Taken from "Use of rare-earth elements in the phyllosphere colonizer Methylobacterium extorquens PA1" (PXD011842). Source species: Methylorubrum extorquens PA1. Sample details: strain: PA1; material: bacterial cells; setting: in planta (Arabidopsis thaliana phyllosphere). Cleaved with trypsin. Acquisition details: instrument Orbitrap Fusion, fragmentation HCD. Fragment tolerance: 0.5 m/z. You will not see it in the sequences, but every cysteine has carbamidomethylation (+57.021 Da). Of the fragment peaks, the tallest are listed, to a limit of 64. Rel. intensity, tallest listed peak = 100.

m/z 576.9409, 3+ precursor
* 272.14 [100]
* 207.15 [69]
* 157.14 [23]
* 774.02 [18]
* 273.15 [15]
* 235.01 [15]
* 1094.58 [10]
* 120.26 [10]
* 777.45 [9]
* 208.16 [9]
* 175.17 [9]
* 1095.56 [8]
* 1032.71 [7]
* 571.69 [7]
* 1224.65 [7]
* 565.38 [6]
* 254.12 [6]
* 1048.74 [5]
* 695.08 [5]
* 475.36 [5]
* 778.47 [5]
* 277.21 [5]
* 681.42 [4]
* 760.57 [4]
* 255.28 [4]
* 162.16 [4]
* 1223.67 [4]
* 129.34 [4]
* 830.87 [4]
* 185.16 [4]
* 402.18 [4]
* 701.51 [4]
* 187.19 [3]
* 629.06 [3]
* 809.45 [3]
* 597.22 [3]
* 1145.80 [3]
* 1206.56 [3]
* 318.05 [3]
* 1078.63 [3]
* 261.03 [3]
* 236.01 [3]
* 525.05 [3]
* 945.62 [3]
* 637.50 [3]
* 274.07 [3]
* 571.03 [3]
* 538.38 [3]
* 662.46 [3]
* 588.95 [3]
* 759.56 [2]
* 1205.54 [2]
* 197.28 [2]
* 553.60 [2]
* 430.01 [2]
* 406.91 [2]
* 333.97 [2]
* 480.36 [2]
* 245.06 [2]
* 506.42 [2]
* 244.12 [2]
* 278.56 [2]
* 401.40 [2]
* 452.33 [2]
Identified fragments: 175.17 [y1], 272.14 [y2], 662.46 [y5], 809.45 [y6], 1048.74 [y9], 525.05 [y9++], 235.01 [b2], 681.42 [b6], 157.14 [y1-H2O], 207.15 [a2], 120.26 [imm. F]
Candidate: SFEGMEPAAFFKDPR
Chance of being right: 0.98
Formula: C79H113N19O23S; Share of listed intensity explained: 51%; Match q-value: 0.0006; Residues the ladder does not order: S1-F2, E3-E6, P7-A9, F11-D13